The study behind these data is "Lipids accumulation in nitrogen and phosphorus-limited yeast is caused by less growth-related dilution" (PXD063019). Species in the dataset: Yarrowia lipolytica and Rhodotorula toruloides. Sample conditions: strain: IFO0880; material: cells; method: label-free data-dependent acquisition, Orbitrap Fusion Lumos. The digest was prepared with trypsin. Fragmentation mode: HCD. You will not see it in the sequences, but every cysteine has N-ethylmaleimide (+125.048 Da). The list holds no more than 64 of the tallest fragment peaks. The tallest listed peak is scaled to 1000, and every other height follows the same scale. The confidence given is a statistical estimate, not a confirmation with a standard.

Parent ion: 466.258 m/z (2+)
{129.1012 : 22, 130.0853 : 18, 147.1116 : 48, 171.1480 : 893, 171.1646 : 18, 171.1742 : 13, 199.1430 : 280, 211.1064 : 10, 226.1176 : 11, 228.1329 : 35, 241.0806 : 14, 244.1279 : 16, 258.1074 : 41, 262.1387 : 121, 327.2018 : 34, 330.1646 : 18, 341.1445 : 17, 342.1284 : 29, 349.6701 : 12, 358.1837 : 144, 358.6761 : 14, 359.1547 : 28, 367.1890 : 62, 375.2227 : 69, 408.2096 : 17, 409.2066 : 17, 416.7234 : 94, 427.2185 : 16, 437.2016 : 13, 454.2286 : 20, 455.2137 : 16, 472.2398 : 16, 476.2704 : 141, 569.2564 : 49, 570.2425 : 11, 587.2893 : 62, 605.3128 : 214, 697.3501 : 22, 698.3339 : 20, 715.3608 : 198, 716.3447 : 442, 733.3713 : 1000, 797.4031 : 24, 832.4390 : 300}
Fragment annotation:
y1 +K	147.11
y2 +D	262.14
y3 +L	375.22
y4 +T	476.27
y5 +E	605.31
y6 +Q	733.37
y6^2	367.19
y7 +V	832.44
y7^2	416.72
b2 +VV	199.14
b3 +Q	327.20
y1-18	129.10
y1-17	130.09
y2-18	244.13
y6-18	715.36
y6-17	716.34
y6-18^2	358.18
y6-17^2	358.68
y7-17^2	408.21
a2	171.15
int VQ	228.13
int QE	258.11
int TLD	330.16
int QET-18	341.14
int QET	359.15
int QETL	472.24
Rank 1: VVQETLDK
Match probability: 0.99
Lower-ranked matches: -
Formula: C40H70N10O15 | Matched intensity: 92% | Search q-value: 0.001 | Neutral mass: 930.501 Da